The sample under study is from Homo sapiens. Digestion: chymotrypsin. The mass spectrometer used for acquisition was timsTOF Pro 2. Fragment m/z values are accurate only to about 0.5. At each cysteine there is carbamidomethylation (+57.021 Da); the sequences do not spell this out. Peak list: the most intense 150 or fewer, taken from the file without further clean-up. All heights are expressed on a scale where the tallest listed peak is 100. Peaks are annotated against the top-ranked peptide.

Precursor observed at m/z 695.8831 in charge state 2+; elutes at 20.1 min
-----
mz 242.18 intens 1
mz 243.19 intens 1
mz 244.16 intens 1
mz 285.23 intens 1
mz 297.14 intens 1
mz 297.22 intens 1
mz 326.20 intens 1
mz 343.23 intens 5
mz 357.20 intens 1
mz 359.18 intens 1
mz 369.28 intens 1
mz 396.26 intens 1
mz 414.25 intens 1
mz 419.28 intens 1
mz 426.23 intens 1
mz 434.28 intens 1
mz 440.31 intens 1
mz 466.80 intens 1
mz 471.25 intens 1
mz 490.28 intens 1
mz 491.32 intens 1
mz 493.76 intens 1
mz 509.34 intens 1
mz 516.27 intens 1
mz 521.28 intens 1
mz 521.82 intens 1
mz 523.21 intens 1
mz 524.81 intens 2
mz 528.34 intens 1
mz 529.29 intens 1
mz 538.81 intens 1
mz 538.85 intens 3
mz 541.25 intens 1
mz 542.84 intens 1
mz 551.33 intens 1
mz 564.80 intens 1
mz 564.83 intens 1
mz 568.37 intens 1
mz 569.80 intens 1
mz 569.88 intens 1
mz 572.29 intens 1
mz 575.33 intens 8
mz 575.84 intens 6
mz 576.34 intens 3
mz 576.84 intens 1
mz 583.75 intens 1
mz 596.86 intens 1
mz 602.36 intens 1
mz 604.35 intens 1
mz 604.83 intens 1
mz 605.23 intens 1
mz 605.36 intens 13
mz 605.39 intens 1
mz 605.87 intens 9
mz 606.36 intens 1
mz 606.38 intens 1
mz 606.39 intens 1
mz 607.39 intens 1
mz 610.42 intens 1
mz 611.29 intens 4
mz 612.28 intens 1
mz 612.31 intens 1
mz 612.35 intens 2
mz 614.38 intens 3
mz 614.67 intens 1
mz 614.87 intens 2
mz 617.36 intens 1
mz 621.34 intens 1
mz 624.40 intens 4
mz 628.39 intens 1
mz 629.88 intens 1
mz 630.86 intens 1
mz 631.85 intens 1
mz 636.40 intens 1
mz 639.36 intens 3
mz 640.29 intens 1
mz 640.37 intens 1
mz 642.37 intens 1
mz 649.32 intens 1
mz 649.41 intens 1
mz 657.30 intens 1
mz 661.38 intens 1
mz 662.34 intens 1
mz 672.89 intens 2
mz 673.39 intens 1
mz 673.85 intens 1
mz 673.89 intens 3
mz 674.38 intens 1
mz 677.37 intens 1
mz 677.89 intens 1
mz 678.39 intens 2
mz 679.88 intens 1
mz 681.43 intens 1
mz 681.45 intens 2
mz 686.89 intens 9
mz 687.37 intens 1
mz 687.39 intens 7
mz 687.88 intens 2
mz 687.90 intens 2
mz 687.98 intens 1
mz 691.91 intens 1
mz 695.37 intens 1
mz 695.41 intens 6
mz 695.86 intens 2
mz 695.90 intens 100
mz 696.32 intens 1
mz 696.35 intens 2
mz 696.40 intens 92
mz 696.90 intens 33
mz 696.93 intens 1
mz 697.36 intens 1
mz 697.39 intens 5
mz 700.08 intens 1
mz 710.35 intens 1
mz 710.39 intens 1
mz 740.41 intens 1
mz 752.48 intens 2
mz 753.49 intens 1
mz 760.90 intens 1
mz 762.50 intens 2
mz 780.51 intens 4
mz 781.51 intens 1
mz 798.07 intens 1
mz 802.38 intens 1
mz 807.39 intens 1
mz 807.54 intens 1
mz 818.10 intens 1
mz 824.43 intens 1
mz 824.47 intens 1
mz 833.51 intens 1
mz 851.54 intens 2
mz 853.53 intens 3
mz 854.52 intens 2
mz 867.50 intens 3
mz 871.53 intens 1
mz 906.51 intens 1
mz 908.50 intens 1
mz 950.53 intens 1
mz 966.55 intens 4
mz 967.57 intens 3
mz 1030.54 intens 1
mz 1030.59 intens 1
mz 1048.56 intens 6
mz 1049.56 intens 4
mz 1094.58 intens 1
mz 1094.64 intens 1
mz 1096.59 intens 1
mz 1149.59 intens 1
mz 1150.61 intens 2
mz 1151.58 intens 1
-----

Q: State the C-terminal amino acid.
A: Tyrosine (Y)

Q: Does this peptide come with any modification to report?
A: Negative.

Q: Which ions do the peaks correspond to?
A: y2 = 297.14, y5 = 611.29, y6 = 710.35, y9 = 1048.56, y9(2+) = 524.81, y10 = 1149.59, y10(2+) = 575.33, y11(2+) = 639.36, b2 = 242.18, b3 = 343.23, b4 = 440.31, b5 = 568.37, b6 = 681.45, b7 = 780.51, b8 = 851.54, b9 = 966.55, b10 = 1094.58, b11(2+) = 605.36, y4-NH3 = 523.21, y9-H2O = 1030.59, b3-NH3 = 326.20, b5-NH3 = 551.33, b7-H2O = 762.50, b8-H2O = 833.51, a7 = 752.48, p-H2O(2+) = 686.89, y5 M+1 = 612.28, b7 M+1 = 781.51, b9 M+1 = 967.57, y9 M+1 = 1049.56

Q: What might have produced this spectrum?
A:
1) LQTPKIVADKDY: confident, 99%

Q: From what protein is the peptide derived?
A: L-lactate dehydrogenase B chain (LDHB, P07195), residues 73 to 84.

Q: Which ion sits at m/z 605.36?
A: The identity of the m/z 605.36 peak is b11(2+): the first 11 residues (LQTPKIVADKD), charge 2+.

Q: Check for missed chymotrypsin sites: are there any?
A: 1, on the C-terminal side of L1.

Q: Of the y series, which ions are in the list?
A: y2, y5, y6, y9, y10 and y11.